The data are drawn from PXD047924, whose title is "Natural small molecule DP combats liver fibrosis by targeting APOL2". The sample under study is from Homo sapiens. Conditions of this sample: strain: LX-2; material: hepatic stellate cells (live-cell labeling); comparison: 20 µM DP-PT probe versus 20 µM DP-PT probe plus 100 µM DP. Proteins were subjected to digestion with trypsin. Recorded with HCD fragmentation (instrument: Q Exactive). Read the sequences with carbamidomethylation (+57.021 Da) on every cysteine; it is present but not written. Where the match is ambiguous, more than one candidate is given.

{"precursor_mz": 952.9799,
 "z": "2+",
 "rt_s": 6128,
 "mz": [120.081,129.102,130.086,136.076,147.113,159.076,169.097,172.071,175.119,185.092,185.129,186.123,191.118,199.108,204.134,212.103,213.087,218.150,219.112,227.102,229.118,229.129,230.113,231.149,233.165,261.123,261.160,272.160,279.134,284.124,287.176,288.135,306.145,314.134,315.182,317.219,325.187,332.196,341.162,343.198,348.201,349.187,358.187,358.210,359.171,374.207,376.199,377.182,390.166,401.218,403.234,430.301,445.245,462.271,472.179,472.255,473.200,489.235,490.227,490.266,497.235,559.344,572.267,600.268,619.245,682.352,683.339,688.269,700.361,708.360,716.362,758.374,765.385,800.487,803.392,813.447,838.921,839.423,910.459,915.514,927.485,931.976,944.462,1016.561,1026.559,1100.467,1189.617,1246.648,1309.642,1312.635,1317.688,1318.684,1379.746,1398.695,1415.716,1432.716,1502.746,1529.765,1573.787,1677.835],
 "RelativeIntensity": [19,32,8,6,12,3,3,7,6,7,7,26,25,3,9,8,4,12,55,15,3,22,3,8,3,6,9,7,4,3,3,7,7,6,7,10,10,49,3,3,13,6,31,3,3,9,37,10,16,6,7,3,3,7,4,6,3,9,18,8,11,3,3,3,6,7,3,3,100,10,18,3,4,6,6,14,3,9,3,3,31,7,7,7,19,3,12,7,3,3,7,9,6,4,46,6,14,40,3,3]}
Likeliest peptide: [Carbamyl]-GKFPDATETDLQELVAK
Assignment confidence: fair
Other contenders: GK[Carbamyl]FPDATETDLQELVAK (speculative)
Localization is not certain.
Protein match: Vitamin D-binding protein (GC, Q3MHN5)
Residues: 427-443
Taxon: Bos taurus
Neutral mass: 1903.945 Da
Ion assignments (first sequence):
immonium F	120.081
y1-H2O+	129.102
y1-NH3+	130.086
y1+	147.113
b2-NH3+	212.103
y2+	218.150
b2+	229.129
internal PDA	284.124
y3+	317.219
a3+	348.201
b3-H2O+	358.187
b3-NH3+	359.171
b3+	376.199
y4+	430.301
y5+	559.344
y14++	765.385
y7+	800.487
y15++	838.921
y8+	915.514
p-NH3++	944.462
y9+	1016.561
y11+	1246.648
y12+	1317.688
y12+ 13C	1318.684
y13+	1432.716
y14+	1529.765